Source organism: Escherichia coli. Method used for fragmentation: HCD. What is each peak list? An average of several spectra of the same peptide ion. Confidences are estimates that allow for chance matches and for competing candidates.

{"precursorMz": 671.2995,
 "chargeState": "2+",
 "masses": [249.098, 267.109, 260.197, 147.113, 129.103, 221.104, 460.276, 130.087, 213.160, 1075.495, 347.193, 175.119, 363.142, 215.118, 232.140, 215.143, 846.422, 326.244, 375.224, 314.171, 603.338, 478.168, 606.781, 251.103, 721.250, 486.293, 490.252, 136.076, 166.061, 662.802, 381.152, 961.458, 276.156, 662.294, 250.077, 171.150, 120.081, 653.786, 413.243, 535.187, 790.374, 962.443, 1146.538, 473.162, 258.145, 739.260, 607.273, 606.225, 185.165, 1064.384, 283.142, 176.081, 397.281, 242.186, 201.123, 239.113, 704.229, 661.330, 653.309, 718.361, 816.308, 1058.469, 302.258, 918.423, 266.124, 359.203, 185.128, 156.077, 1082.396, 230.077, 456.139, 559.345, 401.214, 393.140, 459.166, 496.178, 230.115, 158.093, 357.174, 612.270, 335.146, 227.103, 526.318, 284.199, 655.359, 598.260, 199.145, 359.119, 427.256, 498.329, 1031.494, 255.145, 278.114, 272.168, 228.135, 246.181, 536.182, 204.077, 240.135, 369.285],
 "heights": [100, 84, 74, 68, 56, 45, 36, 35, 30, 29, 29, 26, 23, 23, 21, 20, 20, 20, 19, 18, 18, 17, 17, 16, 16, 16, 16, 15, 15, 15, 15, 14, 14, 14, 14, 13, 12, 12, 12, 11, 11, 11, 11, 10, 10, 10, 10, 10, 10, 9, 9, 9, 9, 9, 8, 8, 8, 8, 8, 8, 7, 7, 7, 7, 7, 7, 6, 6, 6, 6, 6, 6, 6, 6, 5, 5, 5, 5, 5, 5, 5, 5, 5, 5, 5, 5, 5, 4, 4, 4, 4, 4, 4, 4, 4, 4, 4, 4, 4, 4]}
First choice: EHNDGADIDDLK
Assignment confidence: secure
Mods: none; Molecular formula: C54H84N16O24; Share of listed intensity explained: 53%; Organism: Escherichia coli
Assigned peaks:
129.103 y1-H2O
130.087 y1-NH3
147.113 y1
230.077 internal ND
239.113 a2
242.186 y2-H2O
249.098 b2-H2O
260.197 y2
267.109 b2
357.174 internal GADI
359.119 internal DGAD
363.142 b3-H2O
375.224 y3
381.152 b3
459.166 internal DIDD
478.168 b4-H2O
490.252 y4
496.178 b4
535.187 b5-H2O
536.182 b5-NH3
603.338 y5
606.225 b6-H2O
606.781 y11++
607.273 y11++ isotope
662.294 precursor-H2O++
662.802 precursor-H2O++ isotope
718.361 y6
721.250 b7-H2O
739.260 b7
846.422 y8
961.458 y9
1058.469 y10-NH3
1064.384 b10-H2O
1075.495 y10
1082.396 b10